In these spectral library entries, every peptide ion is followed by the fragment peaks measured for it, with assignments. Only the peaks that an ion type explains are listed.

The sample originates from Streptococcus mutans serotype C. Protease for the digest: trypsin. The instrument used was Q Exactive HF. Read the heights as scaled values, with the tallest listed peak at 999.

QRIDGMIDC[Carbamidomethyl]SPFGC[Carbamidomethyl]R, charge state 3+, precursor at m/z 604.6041
pic 158.092 / 559 "y1-17"
pic 175.119 / 259 "y1"
pic 318.649 / 222 "y5^2"
pic 539.238 / 207 "y4"
pic 636.291 / 999 "y5"
pic 673.348 / 228 "a6"
pic 701.338 / 764 "b6"
pic 723.320 / 320 "y6"
pic 786.428 / 180 "a7"
pic 814.425 / 231 "b7"
pic 883.353 / 233 "y7"
pic 929.450 / 374 "b8"
pic 998.388 / 239 "y8"
Probability: 0.99

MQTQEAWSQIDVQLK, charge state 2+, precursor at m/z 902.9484
pic 129.102 / 155 "y1-18"
pic 147.112 / 105 "y1"
pic 159.092 / 142 "Imm-W"
pic 212.104 / 101 "int. QT-18"
pic 230.113 / 398 "int. QT"
pic 243.080 / 289 "b2-17"
pic 258.107 / 94 "int. QE"
pic 260.106 / 867 "b2"
pic 260.196 / 251 "y2"
pic 329.146 / 136 "int. QEA"
pic 341.143 / 120 "int. TQE-18"
pic 359.156 / 323 "int. TQE"
pic 361.155 / 304 "b3"
pic 370.247 / 160 "y3-18"
pic 371.228 / 263 "y3-17"
pic 388.257 / 290 "y3"
pic 430.189 / 115 "int. TQEA"
pic 487.321 / 586 "y4"
pic 602.353 / 536 "y5"
pic 843.488 / 288 "y7"
pic 930.521 / 999 "y8"
pic 1116.604 / 905 "y9"
pic 1187.621 / 790 "y10"
pic 1316.683 / 485 "y11"
pic 1444.724 / 128 "y12"
pic 1545.787 / 503 "y13"
Probability: 0.99